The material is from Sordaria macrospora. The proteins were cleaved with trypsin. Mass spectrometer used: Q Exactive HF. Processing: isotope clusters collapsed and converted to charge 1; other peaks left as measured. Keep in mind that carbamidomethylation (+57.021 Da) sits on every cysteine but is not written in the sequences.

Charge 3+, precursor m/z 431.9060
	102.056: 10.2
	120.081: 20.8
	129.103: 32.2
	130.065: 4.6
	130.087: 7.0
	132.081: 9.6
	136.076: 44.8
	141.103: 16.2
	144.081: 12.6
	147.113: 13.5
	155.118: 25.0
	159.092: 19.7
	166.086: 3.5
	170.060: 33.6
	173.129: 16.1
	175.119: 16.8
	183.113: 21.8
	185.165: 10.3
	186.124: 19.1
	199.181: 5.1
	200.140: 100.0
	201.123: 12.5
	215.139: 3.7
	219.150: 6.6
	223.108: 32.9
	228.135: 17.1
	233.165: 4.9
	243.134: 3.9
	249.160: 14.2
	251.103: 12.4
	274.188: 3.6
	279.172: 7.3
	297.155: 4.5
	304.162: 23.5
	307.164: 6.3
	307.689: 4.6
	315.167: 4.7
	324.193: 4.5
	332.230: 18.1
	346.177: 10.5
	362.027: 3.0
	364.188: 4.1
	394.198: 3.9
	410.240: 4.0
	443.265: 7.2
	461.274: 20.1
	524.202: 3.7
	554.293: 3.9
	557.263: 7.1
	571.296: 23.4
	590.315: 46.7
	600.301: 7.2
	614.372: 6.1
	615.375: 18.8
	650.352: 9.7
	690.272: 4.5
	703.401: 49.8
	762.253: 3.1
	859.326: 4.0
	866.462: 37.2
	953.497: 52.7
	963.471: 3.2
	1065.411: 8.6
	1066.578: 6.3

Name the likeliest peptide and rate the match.
NILSYIEEGKK [very strong]

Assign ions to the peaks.
imm(E) = 102.056; y1-H2O+ = 129.103; y1-NH3+ = 130.087; imm(Y) = 136.076; y1+ = 147.113; int(LS-CO) = 173.129; int(LS-H2O) = 183.113; int(GK) = 186.124; a2+ = 200.140; int(LS) = 201.123; int(IE-CO) = 215.139; int(SY-CO) = 223.108; b2+ = 228.135; int(IE) = 243.134; int(SY) = 251.103; int(EGK-H2O) = 297.155; int(EGK) = 315.167; b3-NH3+ = 324.193; y3+ = 332.230; int(LSY-H2O) = 346.177; int(LSY) = 364.188; b4-H2O+ = 410.240; y4-H2O+ = 443.265; y4+ = 461.274; y5+ = 590.315; y6+ = 703.401; y7+ = 866.462; y8+ = 953.497; y9+ = 1066.578

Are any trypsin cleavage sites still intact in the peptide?
1, after K10.

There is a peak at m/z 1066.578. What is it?
The peak at m/z 1066.578 is assigned to y9+, which represents the last 9 residues (LSYIEEGKK), charge 1+.

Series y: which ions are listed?
y1, y3, y4, y5, y6, y7, y8 and y9.